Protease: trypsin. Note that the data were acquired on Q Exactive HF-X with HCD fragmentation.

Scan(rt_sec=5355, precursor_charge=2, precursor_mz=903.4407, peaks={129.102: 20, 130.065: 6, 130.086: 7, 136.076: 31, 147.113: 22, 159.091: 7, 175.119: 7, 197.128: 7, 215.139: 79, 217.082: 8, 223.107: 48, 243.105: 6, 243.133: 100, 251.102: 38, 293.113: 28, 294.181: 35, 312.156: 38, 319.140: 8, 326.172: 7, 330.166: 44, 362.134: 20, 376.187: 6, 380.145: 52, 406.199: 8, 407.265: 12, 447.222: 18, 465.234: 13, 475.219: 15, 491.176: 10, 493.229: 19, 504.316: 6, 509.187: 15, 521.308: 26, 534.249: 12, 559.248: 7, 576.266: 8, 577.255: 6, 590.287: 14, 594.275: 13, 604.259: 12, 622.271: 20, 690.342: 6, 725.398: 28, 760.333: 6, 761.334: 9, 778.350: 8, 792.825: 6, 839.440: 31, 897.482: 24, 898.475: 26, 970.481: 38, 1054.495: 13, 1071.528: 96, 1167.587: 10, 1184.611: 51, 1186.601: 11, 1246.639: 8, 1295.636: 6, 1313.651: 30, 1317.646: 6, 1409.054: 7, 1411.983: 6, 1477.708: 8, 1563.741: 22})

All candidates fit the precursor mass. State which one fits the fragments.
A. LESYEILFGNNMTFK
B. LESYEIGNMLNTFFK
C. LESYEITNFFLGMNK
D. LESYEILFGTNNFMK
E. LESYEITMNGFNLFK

Candidate E: LESYEITMNGFNLFK.

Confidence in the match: near certain, 99%
Ion assignments:
- 147.11: y1
- 294.18: y2
- 407.27: y3
- 521.31: y4
- 725.40: y6
- 839.44: y7
- 970.48: y8
- 1071.53: y9
- 1184.61: y10
- 1313.65: y11
- 1563.74: y13
- 243.13: b2
- 330.17: b3
- 493.23: b4
- 622.27: b5
- 129.10: y1-H2O
- 130.09: y1-NH3
- 1054.50: y9-NH3
- 1167.59: y10-NH3
- 1295.64: y11-H2O
- 312.16: b3-H2O
- 475.22: b4-H2O
- 604.26: b5-H2O
- 215.14: a2
- 465.23: a4
- 594.28: a5
- 217.08: int(ES)
- 223.11: int(SY-CO)
- 251.10: int(SY)
- 293.11: int(YE)
- 319.14: int(NGF)
- 362.13: int(ESY-H2O)
- 380.15: int(ESY)
- 406.20: int(YEI)
- 509.19: int(ESYE)
- 136.08: imm Y